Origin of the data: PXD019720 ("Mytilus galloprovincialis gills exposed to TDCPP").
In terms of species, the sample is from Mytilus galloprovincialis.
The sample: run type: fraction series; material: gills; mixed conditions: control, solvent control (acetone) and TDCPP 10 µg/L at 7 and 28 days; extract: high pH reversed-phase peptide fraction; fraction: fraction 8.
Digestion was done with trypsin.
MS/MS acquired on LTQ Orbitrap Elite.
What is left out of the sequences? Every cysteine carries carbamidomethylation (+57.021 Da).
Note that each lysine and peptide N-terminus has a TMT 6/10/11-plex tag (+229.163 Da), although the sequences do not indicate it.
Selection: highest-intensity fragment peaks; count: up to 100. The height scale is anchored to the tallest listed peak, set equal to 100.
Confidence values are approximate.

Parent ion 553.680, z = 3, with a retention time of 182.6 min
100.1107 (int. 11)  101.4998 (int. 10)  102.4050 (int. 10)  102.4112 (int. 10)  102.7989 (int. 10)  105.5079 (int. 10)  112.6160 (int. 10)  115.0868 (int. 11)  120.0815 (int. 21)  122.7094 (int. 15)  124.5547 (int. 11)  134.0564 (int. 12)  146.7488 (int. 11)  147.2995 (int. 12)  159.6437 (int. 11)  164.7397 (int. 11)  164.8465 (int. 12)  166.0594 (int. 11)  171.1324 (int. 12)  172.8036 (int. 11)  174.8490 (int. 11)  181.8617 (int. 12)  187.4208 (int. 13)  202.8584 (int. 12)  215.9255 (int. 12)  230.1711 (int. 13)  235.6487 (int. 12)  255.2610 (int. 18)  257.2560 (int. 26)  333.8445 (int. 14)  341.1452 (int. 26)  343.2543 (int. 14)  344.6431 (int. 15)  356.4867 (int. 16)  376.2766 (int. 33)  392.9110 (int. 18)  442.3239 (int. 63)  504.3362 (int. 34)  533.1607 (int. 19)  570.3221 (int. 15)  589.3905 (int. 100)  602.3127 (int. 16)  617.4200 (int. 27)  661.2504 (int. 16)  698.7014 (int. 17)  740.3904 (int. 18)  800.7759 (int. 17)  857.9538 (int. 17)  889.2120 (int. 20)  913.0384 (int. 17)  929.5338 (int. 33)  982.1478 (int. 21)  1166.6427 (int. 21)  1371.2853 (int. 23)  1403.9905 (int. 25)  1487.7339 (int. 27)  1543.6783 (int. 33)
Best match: LVFPQDLLQK, very high, 99%
Modifications: only the fixed ones; Elemental formula: C73[13C]8H133N15[15N]2O19; Explained intensity: 34%; Bonds covered: 7 of 9; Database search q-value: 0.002; Precursor neutral mass: 1658.018 Da; Residues the ladder does not order: P4-D6
Ion assignments: 589.3905 b3, 442.3239 b2, 504.3362 y2, 376.2766 y1, 929.5338 b6, 617.4200 y3, 341.1452 int PQD, 120.0815 imm. F, 343.2543 b1, 230.1711 intact tag